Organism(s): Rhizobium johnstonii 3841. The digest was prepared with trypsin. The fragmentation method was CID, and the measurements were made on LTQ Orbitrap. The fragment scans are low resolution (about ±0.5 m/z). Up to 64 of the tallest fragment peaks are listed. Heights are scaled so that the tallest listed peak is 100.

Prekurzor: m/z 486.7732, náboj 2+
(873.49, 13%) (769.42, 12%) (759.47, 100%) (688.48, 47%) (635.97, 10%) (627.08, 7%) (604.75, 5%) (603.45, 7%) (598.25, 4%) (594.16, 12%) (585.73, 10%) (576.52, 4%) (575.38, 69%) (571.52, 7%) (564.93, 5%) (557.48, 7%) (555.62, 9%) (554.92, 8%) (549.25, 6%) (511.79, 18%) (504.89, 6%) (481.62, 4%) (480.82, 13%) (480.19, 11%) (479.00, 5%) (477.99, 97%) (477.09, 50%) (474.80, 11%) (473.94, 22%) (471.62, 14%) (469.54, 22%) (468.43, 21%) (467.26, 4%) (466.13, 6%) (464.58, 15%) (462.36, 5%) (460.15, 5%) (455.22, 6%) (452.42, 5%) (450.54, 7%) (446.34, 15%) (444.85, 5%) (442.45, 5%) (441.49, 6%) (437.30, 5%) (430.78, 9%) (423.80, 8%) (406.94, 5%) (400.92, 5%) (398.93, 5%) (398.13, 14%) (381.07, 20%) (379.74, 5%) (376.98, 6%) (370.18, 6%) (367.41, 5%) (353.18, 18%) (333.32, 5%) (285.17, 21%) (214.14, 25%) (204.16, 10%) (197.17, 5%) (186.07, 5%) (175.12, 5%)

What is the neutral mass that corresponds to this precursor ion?
971.532 Da = 2 × (m/z − 1.00728).

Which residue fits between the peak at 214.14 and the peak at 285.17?
The residue mass of alanine (A) is 71.04, which matches the gap of 71.03.

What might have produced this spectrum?
VNAIELEGK, probability 99%

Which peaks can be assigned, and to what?
204.16 y2
333.32 y3
446.34 y4
575.38 y5
688.48 y6
759.47 y7
873.49 y8
437.30 y8 2+
214.14 b2
285.17 b3
398.13 b4
769.42 b7
197.17 b2-NH3
477.99 prec-H2O 2+
398.93 b4 13C
576.52 y5 13C